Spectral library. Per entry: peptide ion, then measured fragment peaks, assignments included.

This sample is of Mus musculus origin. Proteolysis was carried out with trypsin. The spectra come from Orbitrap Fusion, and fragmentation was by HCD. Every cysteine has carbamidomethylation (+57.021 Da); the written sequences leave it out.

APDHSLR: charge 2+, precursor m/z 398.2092
86.0955 14 L/I immonium
110.0704 48 H immonium
112.0865 6 R-NH3 immonium
115.0854 5
129.1014 31
130.0854 8
136.0748 10
141.1011 25 a2
147.1116 6
158.0913 12 y1-NH3
169.0962 10 b2
173.1273 9
173.4577 6
175.1181 51 y1
185.0914 14 internal-PD-CO
195.0773 9
213.0864 22 internal-PD
225.0974 16 internal-HS
247.6443 12 y4-H2O++
253.0927 22 internal-DH
256.6504 50 y4++
266.1132 5 b3-H2O
288.2029 10 y2
296.6461 9
305.1599 7 y5-H2O++
314.1655 12 y5++
340.1257 7 internal-DHS
353.6847 14 y6-H2O++
358.2102 5 y3-NH3
362.6918 19 y6++
371.2162 9
375.2347 56 y3
494.2821 9 y4-H2O
495.2715 11 y4-NH3
512.2937 100 y4
593.3116 6
609.3175 6 y5-H2O
610.3044 8
627.3204 55 y5
724.3799 9 y6
Match confidence: confident

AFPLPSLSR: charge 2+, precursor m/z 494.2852
110.0708 9
120.0803 30 F immonium
129.1019 2
136.0753 4
147.1126 2
159.0910 3
173.4550 2
175.1186 10 y1
178.0860 10
183.1146 3 internal-SL-H2O
183.1489 49 internal-PL-CO
185.0921 2 internal-PS
191.1178 29 a2
201.1234 7 internal-SL
211.1440 15 internal-PL
219.1129 6 b2
229.1180 4
237.1342 3
245.1263 3 y2-NH3
266.1251 4
280.1641 21 y5++
301.1873 2
316.1661 2 b3
375.2344 3 y3
385.2183 2
462.2668 9 y4
472.2375 2
489.2588 5
490.2696 2
501.7699 2
519.2822 3
541.3099 5 y5-H2O
542.2963 8 y5-NH3
559.3198 100 y5
602.3363 2
672.4036 8 y6
673.3872 7
769.4557 41 y7
772.4443 4
900.4993 6
Match confidence: confident

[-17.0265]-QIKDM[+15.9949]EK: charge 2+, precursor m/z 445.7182
102.0546 10 E immonium
129.0660 9
129.1021 100 y1-H2O
130.0861 24 y1-NH3
147.1128 28 y1
175.1189 7
185.1653 6
195.1130 4
197.1287 40 a2
226.1195 3
240.1349 6
258.1455 11 y2-H2O
263.0699 5
276.1553 8 y2
293.1484 8
301.6615 4 y5-CH4SO++
325.1479 5 y5-NH3++
327.1671 5
333.6618 4 y5++
359.0293 13
359.1931 14 y3-CH4SO
370.7012 3
404.7098 4
405.2070 5
413.7195 28 parent-CH4SO++
423.1936 9 y3
438.2023 4
450.2361 10 b4-H2O
456.2106 5
468.2456 29 b4
474.2200 25 y4-CH4SO
520.2110 3 y4-H2O
538.2195 16 y4
551.2844 12 b5-CH4SO
552.2809 6
584.3079 4
602.3147 13 y5-CH4SO
666.3109 6 y5
679.2870 6
680.3091 5
Match confidence: confident

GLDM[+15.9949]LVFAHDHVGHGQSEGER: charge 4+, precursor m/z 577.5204
171.0768 16
171.1129 33 b2
175.1191 33 y1
182.0452 36
185.1647 17
199.0709 21
233.1325 14
246.0442 14
253.0938 28 internal-HD
263.0702 94 internal-DM[+15.9949]
286.1412 25 b3
312.1574 18
361.1859 31 y3
376.1561 34 internal-LDM[+15.9949]
450.2040 25 y8++
461.2023 18
471.2050 17
478.7141 15 y9++
482.2238 28
490.2289 15 y4
528.2477 13 y10++
554.9188 25 y15+++
555.2527 28 y15+++ isotope
587.9419 17 y16+++
596.7802 30 y11++
654.2921 29 y12++
705.3190 18 y6
707.3300 16
722.8226 43 y13++
758.3391 46 y14++
762.3394 78 y7
823.3710 14
831.8739 86 y15++
881.4088 44 y16++
899.4014 24 y8
937.9512 14 y17++
938.4550 20 y17++ isotope
956.4221 100 y9
1055.4845 33 y10
1192.5470 32 y11
Match confidence: confident